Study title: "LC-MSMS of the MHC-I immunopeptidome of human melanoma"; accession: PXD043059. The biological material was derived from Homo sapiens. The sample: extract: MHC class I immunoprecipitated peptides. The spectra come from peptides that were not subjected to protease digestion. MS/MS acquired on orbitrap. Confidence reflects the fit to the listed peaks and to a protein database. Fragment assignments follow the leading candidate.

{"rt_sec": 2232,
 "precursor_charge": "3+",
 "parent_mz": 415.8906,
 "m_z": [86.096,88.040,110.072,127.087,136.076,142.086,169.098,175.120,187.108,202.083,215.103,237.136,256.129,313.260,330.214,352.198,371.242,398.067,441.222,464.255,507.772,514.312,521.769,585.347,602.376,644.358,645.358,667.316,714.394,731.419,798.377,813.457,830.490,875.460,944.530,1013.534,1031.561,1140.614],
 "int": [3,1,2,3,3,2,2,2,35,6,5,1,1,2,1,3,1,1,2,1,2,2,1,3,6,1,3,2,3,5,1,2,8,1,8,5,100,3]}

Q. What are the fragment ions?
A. 175.120 is y1+ | 602.376 is y5+ | 731.419 is y6+ | 830.490 is y7+ | 944.530 is y8+ | 1031.561 is y9+ | 215.103 is b2+ | 514.312 is y4-NH3+ | 585.347 is y5-NH3+ | 714.394 is y6-NH3+ | 813.457 is y7-NH3+ | 464.255 is y8-NH3++ | 507.772 is y9-NH3++ | 88.040 is a1+ | 187.108 is a2+ | 202.083 is internal SN | 86.096 is imm. L/I

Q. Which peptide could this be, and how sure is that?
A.
  DVSNVEAIRSR | 99%

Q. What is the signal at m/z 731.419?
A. Peak m/z 731.419 -> y6+: the last 6 residues (EAIRSR), charge 1+.

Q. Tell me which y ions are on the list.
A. y1, y5, y6, y7, y8 and y9.

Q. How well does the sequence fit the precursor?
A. Taking 415.8897 as the calculated m/z, the error equals +2.1 ppm.

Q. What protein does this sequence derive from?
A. Synemin (SYNM, O15061), residues 1465 to 1475.